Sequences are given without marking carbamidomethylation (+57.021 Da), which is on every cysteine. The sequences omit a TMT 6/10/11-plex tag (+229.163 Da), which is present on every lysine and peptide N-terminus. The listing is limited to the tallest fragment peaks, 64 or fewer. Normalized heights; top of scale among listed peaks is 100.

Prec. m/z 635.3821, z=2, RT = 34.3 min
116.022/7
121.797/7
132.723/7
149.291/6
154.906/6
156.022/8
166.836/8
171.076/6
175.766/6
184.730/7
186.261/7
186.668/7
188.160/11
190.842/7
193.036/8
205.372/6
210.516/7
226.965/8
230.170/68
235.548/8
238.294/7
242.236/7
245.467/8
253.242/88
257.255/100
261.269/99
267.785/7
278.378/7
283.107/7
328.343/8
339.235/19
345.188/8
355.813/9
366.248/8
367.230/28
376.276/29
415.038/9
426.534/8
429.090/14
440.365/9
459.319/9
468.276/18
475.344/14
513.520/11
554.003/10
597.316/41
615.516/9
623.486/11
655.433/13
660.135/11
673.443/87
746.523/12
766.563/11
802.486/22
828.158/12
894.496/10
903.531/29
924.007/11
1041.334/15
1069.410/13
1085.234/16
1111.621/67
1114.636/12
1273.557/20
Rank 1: HTEPTVK
Match confidence: 90%
Elemental formula: C51[13C]8H98N12[15N]2O16
Error: +0.2 ppm
Share of listed intensity explained: 32%
Cleavages seen: 5 of 6
Measured neutral mass: 1268.750 Da
Order taken from the database: P4-T5
Assigned peaks: intact tag at 230.170 | a1 at 339.235 | b1 at 367.230 | y1 at 376.276 | b2 at 468.276 | y2 at 475.344 | b3 at 597.316 | y4-H2O at 655.433 | y4 at 673.443 | y5 at 802.486 | b6 at 894.496 | y6 at 903.531

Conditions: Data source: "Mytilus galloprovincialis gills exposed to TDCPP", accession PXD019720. The sample originates from Mytilus galloprovincialis. Sample conditions: run type: fraction series; material: gills; mixed conditions: control, solvent control (acetone) and TDCPP 10 µg/L at 7 and 28 days; extract: high pH reversed-phase peptide fraction; fraction: fraction 4. Digestion of the proteins employed trypsin. Spectra were acquired on LTQ Orbitrap Elite.